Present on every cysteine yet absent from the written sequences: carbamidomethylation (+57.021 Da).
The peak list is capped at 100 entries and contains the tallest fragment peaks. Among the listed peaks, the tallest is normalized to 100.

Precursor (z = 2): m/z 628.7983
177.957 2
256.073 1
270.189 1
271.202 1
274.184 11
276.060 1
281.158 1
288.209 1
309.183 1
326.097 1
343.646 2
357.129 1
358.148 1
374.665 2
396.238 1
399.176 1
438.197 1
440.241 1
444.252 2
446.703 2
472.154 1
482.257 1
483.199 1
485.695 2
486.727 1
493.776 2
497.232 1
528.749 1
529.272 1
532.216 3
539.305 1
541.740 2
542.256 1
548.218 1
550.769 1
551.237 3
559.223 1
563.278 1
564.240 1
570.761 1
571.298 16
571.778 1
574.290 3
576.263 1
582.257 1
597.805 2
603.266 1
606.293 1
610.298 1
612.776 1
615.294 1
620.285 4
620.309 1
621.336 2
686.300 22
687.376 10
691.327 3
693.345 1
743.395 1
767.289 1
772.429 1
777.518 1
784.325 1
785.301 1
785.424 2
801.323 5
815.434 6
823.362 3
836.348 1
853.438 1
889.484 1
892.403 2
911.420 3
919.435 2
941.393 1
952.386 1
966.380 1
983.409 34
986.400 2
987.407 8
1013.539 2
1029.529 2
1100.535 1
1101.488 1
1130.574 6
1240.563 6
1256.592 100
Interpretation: LRWDHCDVR, 0.95
Chemical formula: C53H81N19O15S
Theoretical neutral mass: 1255.5880 Da
Error: -4.8 ppm
Matched intensity: 63%
Backbone bonds with an ion: 5 of 8
Observed mass: 1255.582 Da
Order taken from the database: L1-R2, H5-D7
Matched peaks:
  270.189 b2
  274.184 y2
  483.199 b7-H2O++
  485.695 y7-NH3++
  532.216 y4-NH3
  541.740 b8++
  571.298 b4
  620.285 precursor-NH3++
  686.300 y5
  691.327 b5-NH3
  801.323 y6
  966.380 b7-NH3
  983.409 b7
  987.407 y7
  1256.592 precursor

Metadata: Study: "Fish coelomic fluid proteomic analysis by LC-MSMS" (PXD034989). The proteins underwent trypsin digestion. Data acquired on timsTOF Pro.